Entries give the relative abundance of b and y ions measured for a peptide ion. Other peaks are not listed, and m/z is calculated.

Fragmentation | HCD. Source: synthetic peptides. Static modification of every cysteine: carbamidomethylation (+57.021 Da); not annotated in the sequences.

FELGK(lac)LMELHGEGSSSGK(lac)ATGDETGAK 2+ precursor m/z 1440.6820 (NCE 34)
147.1128/27 y1
275.1714/57 y3
277.1183/34 b2
376.2191/72 y4
505.2617/100 y5
647.3399/27 b5
677.3101/93 y7
760.4240/32 b6
778.3577/95 y8
849.3948/94 y9
1049.5110/29 y10
1106.5323/28 y11
1193.5645/33 y12
1270.6500/37 b10
1280.5964/35 y13
1424.6499/37 y15
1610.7140/96 y17
1747.7729/41 y18

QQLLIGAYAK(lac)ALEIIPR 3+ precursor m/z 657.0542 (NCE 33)
175.1190/24 y1
257.1244/7 b2
272.1717/59 y2
370.2085/11 b3
385.2558/27 y3
483.2926/14 b4
498.3398/52 y4
579.8295/8 b10^2
596.3766/17 b5
627.3824/69 y5
653.3981/6 b6
724.4352/22 b7
736.4114/6 b13^2
740.4665/91 y6
792.9534/17 b14^2
811.5036/100 y7
849.4955/34 b15^2
887.4985/16 b8
958.5356/32 b9
1011.6197/27 y8
1082.6569/21 y9
1158.6517/5 b10
1229.6888/5 b11

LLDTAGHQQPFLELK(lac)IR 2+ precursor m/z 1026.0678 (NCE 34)
175.1190/30 y1
227.1754/7 b2
288.2030/11 y2
443.2500/13 b4
571.3086/16 b6
708.3675/13 b7
964.4847/11 b9
969.5258/100 y16^2
1321.6899/18 b12

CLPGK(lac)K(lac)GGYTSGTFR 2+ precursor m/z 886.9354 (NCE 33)
175.1190/9 y1
322.1874/3 y2
423.2350/2 y3
428.1962/1 b4
480.2565/4 y4
567.2885/7 y5
573.2829/2 y10^2
668.3362/8 y6
673.3409/5 y11^2
701.8517/1 y12^2
750.3781/100 y13^2
806.9201/1 y14^2
831.3995/5 y7
885.4499/2 b7
888.4210/11 y8
942.4713/2 b8
945.4424/69 y9
1145.5586/46 y10
1345.6747/9 y11
1402.6962/19 y12
1499.7489/67 y13

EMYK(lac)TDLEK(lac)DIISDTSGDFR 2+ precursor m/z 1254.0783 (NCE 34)
175.1190/28 y1
261.0904/15 b2
322.1874/100 y2
437.2143/7 y3
581.2678/9 y5
682.3155/33 y6
797.3424/9 y7
884.3745/51 y8
997.4585/21 y9
1110.5426/24 y10
1225.5696/35 y11
1425.6857/15 y12

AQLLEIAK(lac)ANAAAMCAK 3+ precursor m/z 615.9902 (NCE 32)
147.1128/17 y1
200.1030/100 b2
218.1499/10 y2
313.1870/45 b3
378.1806/1 y3
426.2711/11 b4
454.2099/2 y9^2
470.2791/3 b8^2
555.3137/17 b5
562.8192/1 b10^2
580.2582/3 y5
598.3377/14 b11^2
633.8563/3 b12^2
668.3978/10 b6
739.4349/16 b7
823.9338/2 y15^2
907.4124/1 y9
939.5510/2 b8
1010.5881/1 b9
1291.6497/1 y12

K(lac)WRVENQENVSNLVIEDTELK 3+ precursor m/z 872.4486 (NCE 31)
147.1128/49 y1
260.1969/7 y2
389.2395/11 y3
424.2240/9 y7^2
473.7582/6 y8^2
490.2871/12 y4
507.2618/43 b7^2
543.3038/21 b3
571.7831/28 b8^2
605.3141/29 y5
628.8046/74 b9^2
678.3387/75 b10^2
680.3719/1 y12^2
721.8548/9 b11^2
734.3567/54 y6
737.3934/6 y13^2
771.4148/38 b5
778.8762/20 b12^2
835.4183/42 b13^2
847.4407/100 y7
885.4577/15 b6
946.5092/76 y8
1013.5163/25 b7
1059.5933/16 y9
1063.5293/2 b17^2
1114.0531/3 b18^2
1142.5588/28 b8
1173.6361/13 y10
1178.5745/5 b19^2
1256.6018/3 b9
1260.6682/44 y11
1355.6703/19 b10
1359.7366/8 y12
1442.7023/2 b11
1473.7795/2 y13

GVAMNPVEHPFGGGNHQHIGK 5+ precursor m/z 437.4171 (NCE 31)
147.1128/59 y1
157.0972/100 b2
204.1343/35 y2
228.1343/28 b3
278.4841/1 y7^3
317.2183/14 y3
335.5055/4 y10^3
359.1747/16 b4
360.2010/10 y6^2
416.8793/24 y12^3
454.2773/15 y4
462.5656/3 y13^3
468.2238/1 b9^2
473.2177/5 b5
502.7547/28 y10^2
505.5798/11 y14^3
538.6025/7 y15^3
570.9535/79 y16^3
576.2889/7 y11^2
582.3358/12 y5
608.9678/23 y17^3
624.8152/48 y12^2
676.3270/1 y19^3
693.3447/4 y13^2
719.3947/3 y6
757.8660/18 y14^2
798.3815/1 b8
807.4002/7 y15^2
855.9266/4 y16^2
947.4806/1 y9
990.4683/1 b19^2
1004.5021/7 y10
1151.5704/3 y11
1248.6232/3 y12

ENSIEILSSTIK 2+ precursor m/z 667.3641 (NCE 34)
147.1128/42 y1
244.0928/17 b2
260.1969/17 y2
331.1248/19 b3
361.2445/11 y3
444.2089/3 b4
448.2766/17 y4
535.3086/44 y5
573.2515/2 b5
648.3926/53 y6
686.3356/1 b6
761.4767/54 y7
890.5193/100 y8
1003.6034/21 y9
1090.6354/29 y10
1204.6783/1 y11

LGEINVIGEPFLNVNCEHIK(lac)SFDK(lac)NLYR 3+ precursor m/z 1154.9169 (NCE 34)
171.1128/39 b2
175.1190/36 y1
283.1583/4 y4^2
300.1554/100 b3
338.1823/12 y2
413.2395/17 b4
451.2664/12 y3
514.2640/7 y7^2
527.2824/19 b5
565.3093/17 y4
626.3508/32 b6
765.4254/92 y5
782.9095/7 y11^2
796.4564/5 b8
880.4523/22 y6
1027.5208/20 y7
1114.5527/74 y8
1314.6688/86 y9
1427.7529/43 y10
1564.8118/28 y11
1693.8544/11 y12